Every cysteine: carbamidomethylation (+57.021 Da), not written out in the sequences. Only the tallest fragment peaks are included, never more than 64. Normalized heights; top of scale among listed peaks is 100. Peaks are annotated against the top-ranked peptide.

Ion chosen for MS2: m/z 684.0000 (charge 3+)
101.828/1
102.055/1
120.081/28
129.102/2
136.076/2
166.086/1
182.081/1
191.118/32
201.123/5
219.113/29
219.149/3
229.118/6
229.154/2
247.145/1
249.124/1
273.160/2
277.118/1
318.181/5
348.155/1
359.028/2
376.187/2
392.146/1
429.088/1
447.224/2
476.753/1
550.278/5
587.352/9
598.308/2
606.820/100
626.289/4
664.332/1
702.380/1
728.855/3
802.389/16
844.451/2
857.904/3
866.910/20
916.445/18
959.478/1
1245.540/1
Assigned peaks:
ion	m/z
Imm-E	102.055
Imm-F	120.081
a2	191.118
internal VE-CO	201.123
b2	219.113
internal FV-CO	219.149
internal VE	229.118
internal FV	247.145
internal EF-CO	249.124
internal EF	277.118
b3	318.181
internal FVE	376.187
internal FED	392.146
b4	447.224
y5	587.352
y11-NH3++	598.308
y11++	606.820
internal PRDAAD	626.289
y12++	664.332
y6	702.380
y13++	728.855
y14++	802.389
y8	844.451
y15-H2O++	857.904
y15++	866.910
y16++	916.445
y9	959.478
Peptide candidates:
1. AFVEFEDPRDAADAVREL 99%
Molecular formula: C90H136N24O31 | Share of listed intensity explained: 93% | Bonds covered: 10 of 17 | Source protein: Serine/arginine-rich splicing factor 3 (SRSF3, P84103) | Position in protein: 49-66 | Measured neutral mass: 2048.978 Da | Order not shown by the fragments: A1-F2, P8-R9, A14-L18

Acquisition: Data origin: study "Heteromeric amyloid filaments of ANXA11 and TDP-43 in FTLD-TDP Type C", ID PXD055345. Species: Homo sapiens. Digestion: chymotrypsin. The peptide ions were fragmented by HCD; the mass spectrometer was Q Exactive Plus.